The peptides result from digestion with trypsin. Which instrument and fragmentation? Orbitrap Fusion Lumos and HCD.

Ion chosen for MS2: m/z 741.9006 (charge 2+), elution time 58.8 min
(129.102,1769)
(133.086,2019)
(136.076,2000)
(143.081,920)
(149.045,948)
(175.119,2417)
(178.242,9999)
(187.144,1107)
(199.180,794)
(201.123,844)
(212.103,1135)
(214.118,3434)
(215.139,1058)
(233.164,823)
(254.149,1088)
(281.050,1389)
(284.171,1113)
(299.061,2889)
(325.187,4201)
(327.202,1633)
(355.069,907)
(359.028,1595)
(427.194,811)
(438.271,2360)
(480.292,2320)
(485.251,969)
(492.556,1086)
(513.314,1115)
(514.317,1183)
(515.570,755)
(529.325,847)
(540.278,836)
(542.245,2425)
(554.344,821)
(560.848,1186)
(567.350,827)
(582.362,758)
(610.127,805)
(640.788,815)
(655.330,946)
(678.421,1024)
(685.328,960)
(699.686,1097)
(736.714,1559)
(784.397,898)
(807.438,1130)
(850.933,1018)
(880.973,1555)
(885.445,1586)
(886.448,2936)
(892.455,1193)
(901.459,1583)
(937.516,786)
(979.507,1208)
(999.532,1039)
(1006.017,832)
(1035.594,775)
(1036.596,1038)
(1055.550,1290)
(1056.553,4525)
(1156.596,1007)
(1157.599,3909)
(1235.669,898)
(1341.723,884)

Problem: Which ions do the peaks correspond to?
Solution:
175.119	y1
485.251	y3
685.328	y5
784.397	y6
885.445	y7
1055.550	y9
1156.596	y10
143.081	b1
214.118	b2
327.202	b3
136.076	Imm-Y

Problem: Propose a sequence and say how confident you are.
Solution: (+43.01)-VALTGLTVAEYFR, 85%

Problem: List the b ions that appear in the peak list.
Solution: b1, b2 and b3.